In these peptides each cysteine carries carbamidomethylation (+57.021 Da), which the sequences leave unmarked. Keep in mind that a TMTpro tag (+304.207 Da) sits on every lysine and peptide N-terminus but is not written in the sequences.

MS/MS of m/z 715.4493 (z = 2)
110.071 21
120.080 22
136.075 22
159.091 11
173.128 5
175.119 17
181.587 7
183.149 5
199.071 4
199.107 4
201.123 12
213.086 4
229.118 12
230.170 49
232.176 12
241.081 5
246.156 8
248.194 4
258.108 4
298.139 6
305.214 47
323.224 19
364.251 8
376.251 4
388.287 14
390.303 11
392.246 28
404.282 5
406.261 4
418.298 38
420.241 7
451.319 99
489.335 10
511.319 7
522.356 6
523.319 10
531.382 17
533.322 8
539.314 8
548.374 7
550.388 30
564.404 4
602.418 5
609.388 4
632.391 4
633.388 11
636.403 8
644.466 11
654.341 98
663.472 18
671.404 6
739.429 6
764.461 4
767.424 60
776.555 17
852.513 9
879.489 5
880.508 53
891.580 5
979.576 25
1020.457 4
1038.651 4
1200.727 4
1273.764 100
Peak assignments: 451.32 (y1) | 550.39 (y2) | 663.47 (y3) | 776.56 (y4) | 891.58 (y5) | 1038.65 (y6) | 392.25 (b1) | 539.31 (b2) | 654.34 (b3) | 767.42 (b4) | 880.51 (b5) | 979.58 (b6) | 364.25 (a1) | 511.32 (a2) | 739.43 (a4) | 852.51 (a5) | 201.12 (internal DL-CO) | 229.12 (internal DL) | 120.08 (imm(F)) | 305.21 (cleaved tag)
Best match: SFDLLVK
Confidence in the match: 0.99
Modified residues: only the fixed ones
Chemical formula: C55[13C]14H114N10[15N]4O17
Backbone bonds with an ion: 6 of 6
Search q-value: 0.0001
Neutral mass: 1428.884 Da

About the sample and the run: The sample analysed here came from Mus musculus. Sample details: material: chondrocytes; extract: total protein (unenriched); fraction: 04. Cleavage enzyme: trypsin. Spectra from Orbitrap Fusion Lumos.